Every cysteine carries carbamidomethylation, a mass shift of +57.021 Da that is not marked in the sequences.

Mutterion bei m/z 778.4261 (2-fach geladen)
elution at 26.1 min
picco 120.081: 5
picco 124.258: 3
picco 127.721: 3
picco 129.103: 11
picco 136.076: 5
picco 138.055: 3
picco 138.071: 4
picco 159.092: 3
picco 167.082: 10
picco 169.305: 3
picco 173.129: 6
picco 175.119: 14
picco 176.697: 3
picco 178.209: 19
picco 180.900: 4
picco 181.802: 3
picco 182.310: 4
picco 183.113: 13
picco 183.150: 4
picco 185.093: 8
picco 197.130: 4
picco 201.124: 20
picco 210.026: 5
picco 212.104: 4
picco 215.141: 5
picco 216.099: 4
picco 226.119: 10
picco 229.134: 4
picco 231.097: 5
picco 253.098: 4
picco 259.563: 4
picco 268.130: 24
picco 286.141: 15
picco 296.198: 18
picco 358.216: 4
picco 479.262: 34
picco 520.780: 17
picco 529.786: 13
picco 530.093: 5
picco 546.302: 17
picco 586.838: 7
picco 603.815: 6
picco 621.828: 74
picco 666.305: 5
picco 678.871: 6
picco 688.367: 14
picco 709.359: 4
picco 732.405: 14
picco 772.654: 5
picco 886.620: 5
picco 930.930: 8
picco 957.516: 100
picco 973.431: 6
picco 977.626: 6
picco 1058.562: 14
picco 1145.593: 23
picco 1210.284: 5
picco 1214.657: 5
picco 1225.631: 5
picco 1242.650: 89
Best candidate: VTIPSTPQSVGVNTR
Confidence in the match: 99%
Not ruled out: n/a
Modified residues: none; Theoretical neutral mass: 1554.8366 Da; Precursor mass error: +0.7 ppm; Explained intensity: 74%; Species: Homo sapiens; Observed mass: 1554.838 Da
Fragment assignments:
- y_1, 175.119
- y_5, 546.302
- y_7, 732.405
- y_9, 957.516
- y_9 2+, 479.262
- y_10, 1058.562
- y_10 2+, 529.786
- y_11, 1145.593
- y_12, 1242.650
- y_12 2+, 621.828
- b_2, 201.124
- y_10-H2O 2+, 520.780
- y_12-NH3, 1225.631
- b_2-H2O, 183.113
- b_3-H2O, 296.198
- a_2, 173.129
- PS-H2O internal, 167.082
- PS internal, 185.093
- TI-H2O internal, 197.130
- TI internal, 215.141
- QS internal, 216.099
- PQ internal, 226.119
- PST-H2O internal, 268.130
- PST internal, 286.141

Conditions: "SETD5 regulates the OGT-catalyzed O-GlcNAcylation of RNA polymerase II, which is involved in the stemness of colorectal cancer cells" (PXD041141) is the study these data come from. Source organism: Homo sapiens. The study asks how SETD5 drives stemness of colorectal cancer cells and whether it mediates OGT-catalyzed O-GlcNAcylation of RNA polymerase II. For mass spectrometry, Flag-tagged SETD5 was expressed in HEK293T cells together with OGT under OGA inhibitor (Thiamet-G) treatment, immunoprecipitated, and gel-digested to map its O-GlcNAcylation sites. Sample details: material: cells; genotype: overexpression of Flag-tagged SETD5 and OGT; treatment: Thiamet-G (OGA inhibitor); extract: anti-FLAG immunoprecipitation, SETD5 gel band in-gel tryptic digest. Peptides were generated by digestion with trypsin. Mass spectrometer Orbitrap Fusion Lumos, fragmentation HCD.